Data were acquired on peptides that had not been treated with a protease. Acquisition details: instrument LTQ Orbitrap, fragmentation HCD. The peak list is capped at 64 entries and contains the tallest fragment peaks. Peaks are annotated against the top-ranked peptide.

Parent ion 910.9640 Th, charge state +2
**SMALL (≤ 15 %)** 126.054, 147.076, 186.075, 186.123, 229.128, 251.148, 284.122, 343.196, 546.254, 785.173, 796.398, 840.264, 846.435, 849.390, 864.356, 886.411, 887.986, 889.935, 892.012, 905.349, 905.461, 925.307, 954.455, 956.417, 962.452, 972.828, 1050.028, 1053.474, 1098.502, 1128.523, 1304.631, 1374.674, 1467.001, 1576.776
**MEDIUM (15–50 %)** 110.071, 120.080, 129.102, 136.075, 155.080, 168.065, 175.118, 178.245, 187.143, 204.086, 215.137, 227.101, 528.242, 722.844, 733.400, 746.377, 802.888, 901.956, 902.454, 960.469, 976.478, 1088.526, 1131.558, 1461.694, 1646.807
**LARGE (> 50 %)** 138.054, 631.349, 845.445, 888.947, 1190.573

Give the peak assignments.
y1 +R at 175.118, y6 at 631.349, y7 +D at 746.377, y8 +V at 845.445, y9 +D at 960.469, y10 +Q at 1088.526, b2 +TL at 215.137, b3 +Q at 343.196, b6 +SFR at 733.400, b8 +QD at 976.478, b10 +VD at 1190.573, b11 +N at 1304.631, b15 at 1646.807, y2-NH3 at 229.128, y12-NH3 at 1374.674, y13-NH3 at 1461.694, b13-H2O(2+) at 722.844, a2 at 187.143, precursor-H2O(2+) at 901.956, precursor-NH3(2+) at 902.454, imm(F) at 120.080

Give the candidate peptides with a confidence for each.
TLQSFRQDVDNASLAR (0.99)